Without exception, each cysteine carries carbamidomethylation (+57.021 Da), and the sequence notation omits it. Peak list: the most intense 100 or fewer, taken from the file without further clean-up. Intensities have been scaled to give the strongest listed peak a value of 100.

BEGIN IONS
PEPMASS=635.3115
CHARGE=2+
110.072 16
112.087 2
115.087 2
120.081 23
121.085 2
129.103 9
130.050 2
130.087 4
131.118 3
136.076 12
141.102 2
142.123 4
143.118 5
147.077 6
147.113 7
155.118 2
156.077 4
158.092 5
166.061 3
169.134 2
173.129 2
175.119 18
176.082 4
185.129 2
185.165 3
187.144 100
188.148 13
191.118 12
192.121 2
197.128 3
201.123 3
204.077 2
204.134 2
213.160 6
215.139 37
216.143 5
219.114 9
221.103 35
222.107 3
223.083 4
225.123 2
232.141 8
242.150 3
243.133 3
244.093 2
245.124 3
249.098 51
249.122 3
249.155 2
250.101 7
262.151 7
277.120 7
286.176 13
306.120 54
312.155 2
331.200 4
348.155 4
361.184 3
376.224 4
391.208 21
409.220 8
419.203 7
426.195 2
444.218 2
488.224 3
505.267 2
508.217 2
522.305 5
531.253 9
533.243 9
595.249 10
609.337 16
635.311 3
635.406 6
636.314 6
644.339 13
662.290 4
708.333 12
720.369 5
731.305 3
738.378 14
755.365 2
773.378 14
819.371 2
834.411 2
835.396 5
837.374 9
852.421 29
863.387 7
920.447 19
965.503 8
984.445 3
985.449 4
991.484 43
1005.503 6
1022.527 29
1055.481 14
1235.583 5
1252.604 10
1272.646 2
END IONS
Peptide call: TIAFELSM[+15.9949]EGR
ID confidence: very high
PTMs: oxidation on M8 | Calculated monoisotopic mass: 1268.6071 Da | Error: +1.1 ppm | Intensity explained: 42% | Bonds covered: 9 of 10 | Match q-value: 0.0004 | Order taken from the database: T1-I2
Fragment assignments:
- a2, 187.14
- y9-64, 991.48
- b2, 215.14
- imm F, 120.08
- y8-64, 920.45
- y1, 175.12
- y9, 1055.48
- y7-64, 773.38
- y6-64, 644.34
- b3, 286.18
- a2 isotope, 188.15
- y6, 708.33
- y5, 595.25
- y7, 837.37
- y5-64, 531.25
- y2, 232.14
- b2 isotope, 216.14
- y1-17, 158.09
- int. AFE, 348.16
- parent^2, 635.31
- y8, 984.45
- y3, 361.18
- b2-18, 197.13
- y7-18, 819.37
- y4-64, 444.22
- imm R-17, 112.09
- imm F isotope, 121.09
- y4, 508.22

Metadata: Organisms in this study: Spodoptera frugiperda and Trichoplusia ni. Sample conditions: strain: Sf21; material: cells; extract: tryptic peptides, high pH reversed-phase prefractionated; method: MaxQuant Andromeda peak list, HCD FTMS. Peptides were produced with trypsin as the protease. Peaks come from MaxQuant's processed lists, in which most multiply charged fragments are given as 1+.